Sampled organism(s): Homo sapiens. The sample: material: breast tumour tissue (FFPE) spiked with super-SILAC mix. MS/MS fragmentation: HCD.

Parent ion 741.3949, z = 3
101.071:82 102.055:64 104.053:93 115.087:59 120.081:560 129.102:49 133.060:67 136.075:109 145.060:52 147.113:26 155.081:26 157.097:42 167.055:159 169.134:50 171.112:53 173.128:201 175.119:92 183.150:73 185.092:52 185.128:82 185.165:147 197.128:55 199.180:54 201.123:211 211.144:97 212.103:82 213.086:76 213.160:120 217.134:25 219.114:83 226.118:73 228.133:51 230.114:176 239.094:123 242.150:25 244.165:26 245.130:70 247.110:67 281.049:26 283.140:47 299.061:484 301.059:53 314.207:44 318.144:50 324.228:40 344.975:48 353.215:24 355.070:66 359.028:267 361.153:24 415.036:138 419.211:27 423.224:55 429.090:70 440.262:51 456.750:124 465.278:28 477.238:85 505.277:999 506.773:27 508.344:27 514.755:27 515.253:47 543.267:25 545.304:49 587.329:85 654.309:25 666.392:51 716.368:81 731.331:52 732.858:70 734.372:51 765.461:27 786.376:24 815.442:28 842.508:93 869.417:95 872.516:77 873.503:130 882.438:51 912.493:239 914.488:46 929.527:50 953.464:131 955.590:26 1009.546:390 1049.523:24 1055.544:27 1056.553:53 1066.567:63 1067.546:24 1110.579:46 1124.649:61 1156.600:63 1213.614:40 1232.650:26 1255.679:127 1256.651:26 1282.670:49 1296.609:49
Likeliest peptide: LSGIDANPNALFPPVEFPAPR
Probability: 99%
Bonds covered: 10 of 20 | Neutral mass: 2221.163 Da | Residues the ladder does not order: L1-S2, G3-N9, L11-F12, P18-P20
Marked peaks: 102.055 = imm(E); 120.081 = imm(F); 173.128 = a2; 175.119 = y1; 201.123 = b2; 283.140 = int. ANP; 353.215 = b4-H2O; 423.224 = int. PPVE; 440.262 = y4; 456.750 = y8 2+; 505.277 = y9 2+; 587.329 = y5; 654.309 = b7-NH3; 716.368 = y6; 815.442 = y7; 882.438 = b9; 912.493 = y8; 953.464 = b10; 1009.546 = y9; 1049.523 = b11-NH3; 1213.614 = b12